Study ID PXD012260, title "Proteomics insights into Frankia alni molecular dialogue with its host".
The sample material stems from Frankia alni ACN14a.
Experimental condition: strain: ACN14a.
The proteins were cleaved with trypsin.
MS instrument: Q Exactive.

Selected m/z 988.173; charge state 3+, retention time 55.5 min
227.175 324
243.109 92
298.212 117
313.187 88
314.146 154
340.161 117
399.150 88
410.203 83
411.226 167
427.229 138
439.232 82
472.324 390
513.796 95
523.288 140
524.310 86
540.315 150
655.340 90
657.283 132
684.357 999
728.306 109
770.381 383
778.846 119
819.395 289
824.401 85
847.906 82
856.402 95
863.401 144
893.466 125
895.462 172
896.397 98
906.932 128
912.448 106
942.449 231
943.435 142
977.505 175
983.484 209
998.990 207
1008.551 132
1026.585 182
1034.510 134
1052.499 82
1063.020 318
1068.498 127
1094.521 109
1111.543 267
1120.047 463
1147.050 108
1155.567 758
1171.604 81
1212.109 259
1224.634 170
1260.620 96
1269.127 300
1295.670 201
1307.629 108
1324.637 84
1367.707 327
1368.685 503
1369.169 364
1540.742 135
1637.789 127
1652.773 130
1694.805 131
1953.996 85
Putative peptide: IIAQNLANGALATGDGDPEDRWPDLLAR - 0.99
PTMs: none
Formula: C128H204N38O43
Monoisotopic mass: 2961.4944 Da
Explained intensity: 56%
Bonds covered: 16 of 27
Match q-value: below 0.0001
Taxon: Frankia alni
Observed mass: 2961.497 Da
Order taken from the database: G14-D15, G16-D17, P18-D20, R21-D24, L25-R28
Matched peaks: y11 2+ (684.36) | y22 2+ (1155.57) | y21 2+ (1120.05) | y4 (472.32) | y13 2+ (770.38) | y11 (1367.71) | b2 (227.18) | y20 2+ (1063.02) | y24 2+ (1269.13) | y23 2+ (1212.11) | y17 2+ (942.45) | y18 2+ (998.99) | y8 (1026.59) | internal-AQN (314.15) | b5 (540.32) | b5-NH3 (523.29) | y7-NH3 2+ (427.23) | y19 2+ (1034.51) | y16 2+ (906.93) | b3 (298.21) | y22-NH3 2+ (1147.05) | y24-NH3 2+ (1260.62) | y8 2+ (513.80) | y15 2+ (856.40) | internal-QN (243.11) | internal-GDPE (399.15) | internal-IAQ (313.19) | y25-NH3 2+ (1324.64)